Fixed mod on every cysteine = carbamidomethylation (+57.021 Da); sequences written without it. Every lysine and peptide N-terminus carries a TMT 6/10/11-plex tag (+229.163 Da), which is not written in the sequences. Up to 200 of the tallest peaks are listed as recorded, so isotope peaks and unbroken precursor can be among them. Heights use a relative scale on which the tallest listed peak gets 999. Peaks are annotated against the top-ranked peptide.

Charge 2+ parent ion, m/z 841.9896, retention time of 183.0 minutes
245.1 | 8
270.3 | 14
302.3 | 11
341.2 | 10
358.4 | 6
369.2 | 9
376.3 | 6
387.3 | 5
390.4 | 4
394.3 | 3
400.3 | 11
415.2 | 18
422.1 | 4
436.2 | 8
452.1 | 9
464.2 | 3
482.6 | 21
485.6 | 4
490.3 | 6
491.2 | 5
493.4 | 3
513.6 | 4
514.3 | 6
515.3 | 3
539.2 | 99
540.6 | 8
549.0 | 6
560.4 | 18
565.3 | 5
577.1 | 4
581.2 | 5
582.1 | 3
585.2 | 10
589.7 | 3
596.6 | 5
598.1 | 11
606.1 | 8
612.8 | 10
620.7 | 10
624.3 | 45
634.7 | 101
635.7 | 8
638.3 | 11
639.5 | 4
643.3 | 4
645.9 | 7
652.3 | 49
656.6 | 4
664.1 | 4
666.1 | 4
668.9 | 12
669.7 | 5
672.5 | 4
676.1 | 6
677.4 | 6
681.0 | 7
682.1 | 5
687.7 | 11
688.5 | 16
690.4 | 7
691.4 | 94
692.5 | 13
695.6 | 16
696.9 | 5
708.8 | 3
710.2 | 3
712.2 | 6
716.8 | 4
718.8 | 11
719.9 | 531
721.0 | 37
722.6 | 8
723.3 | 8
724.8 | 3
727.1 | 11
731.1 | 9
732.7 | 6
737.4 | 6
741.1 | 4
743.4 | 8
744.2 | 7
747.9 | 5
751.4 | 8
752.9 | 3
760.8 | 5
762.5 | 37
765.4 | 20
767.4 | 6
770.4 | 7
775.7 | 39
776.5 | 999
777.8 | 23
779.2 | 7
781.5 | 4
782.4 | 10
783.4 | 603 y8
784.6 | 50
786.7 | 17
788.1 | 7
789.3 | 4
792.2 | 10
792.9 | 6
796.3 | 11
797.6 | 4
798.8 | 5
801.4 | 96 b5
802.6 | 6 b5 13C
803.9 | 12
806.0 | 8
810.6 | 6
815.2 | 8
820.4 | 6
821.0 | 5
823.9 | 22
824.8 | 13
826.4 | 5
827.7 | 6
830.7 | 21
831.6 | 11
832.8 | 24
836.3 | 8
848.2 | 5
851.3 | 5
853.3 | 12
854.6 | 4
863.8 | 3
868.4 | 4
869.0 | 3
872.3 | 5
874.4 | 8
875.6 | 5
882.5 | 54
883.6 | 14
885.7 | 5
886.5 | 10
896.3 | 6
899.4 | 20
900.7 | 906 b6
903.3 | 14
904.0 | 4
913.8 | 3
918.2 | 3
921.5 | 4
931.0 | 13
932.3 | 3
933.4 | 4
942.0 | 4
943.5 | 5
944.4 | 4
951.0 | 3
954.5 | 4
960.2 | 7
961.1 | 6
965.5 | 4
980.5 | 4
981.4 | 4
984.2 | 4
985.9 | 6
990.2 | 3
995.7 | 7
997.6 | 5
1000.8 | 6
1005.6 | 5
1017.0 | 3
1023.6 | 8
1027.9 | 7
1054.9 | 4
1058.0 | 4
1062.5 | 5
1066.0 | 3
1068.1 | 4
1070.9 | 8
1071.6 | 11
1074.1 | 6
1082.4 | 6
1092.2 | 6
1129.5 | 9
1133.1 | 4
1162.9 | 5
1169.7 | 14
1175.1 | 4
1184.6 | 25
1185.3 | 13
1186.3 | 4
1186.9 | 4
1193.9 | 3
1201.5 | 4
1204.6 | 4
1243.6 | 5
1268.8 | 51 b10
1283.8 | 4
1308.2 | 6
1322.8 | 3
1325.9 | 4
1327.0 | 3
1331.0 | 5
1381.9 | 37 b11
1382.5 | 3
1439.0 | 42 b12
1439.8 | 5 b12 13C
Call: GICQIVPGDVLGIL
Conf.: 0.99
Elemental formula: C73[13C]4H132N17[15N]O21S
Error: +0.4 ppm
Share of listed intensity explained: 34%
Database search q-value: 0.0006
Protein: E3 ubiquitin-protein ligase HERC2 (PAPYR_6903, A0ABQ8UH86)
Organism: Paratrimastix pyriformis
Cleavage: one end was not made by the enzyme
Residues whose order the peaks leave open: G1-I5, P7-V10

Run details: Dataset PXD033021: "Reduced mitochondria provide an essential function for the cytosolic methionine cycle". The analysed material came from Paratrimastix pyriformis. Experimental condition: material: cells; tmt channels: differential centrifugation subcellular fractions (LOPIT). The protease here was trypsin. Instrument: Orbitrap Fusion (fragmentation by CID). Low-resolution MS/MS; allow 0.5 m/z on fragment masses.